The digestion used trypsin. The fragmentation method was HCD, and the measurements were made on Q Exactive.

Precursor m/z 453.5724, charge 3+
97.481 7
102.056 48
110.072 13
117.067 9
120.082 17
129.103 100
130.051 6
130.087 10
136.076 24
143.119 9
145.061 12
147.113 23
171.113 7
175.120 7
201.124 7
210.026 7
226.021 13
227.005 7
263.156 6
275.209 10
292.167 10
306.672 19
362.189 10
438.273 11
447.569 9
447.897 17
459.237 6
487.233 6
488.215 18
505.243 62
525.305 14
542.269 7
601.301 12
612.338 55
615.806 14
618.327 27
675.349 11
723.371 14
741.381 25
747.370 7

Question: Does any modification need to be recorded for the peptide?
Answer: Nope.

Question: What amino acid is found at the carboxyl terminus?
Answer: K, that is, lysine.

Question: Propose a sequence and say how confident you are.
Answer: KFNDLESSYKK [confident, 99%]

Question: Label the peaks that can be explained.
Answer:
102.06  E immonium
120.08  F immonium
129.10  y1-H2O
130.09  y1-NH3
136.08  Y immonium
147.11  y1
263.16  y4^2
275.21  y2
292.17  YK internal
306.67  y5^2
362.19  y6-H2O^2
438.27  y3
447.57  precursor-H2O^3
447.90  precursor-NH3^3
487.23  b4-H2O
488.22  b4-NH3
505.24  b4
525.31  y4
542.27  y9^2
601.30  b5-NH3
612.34  y5
615.81  y10^2
618.33  b5
723.37  y6-H2O
741.38  y6
747.37  b6

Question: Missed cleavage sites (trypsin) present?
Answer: 2 left uncut: after K1 and K10.

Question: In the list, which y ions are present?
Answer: y1, y2, y3, y4, y5, y6, y9 and y10.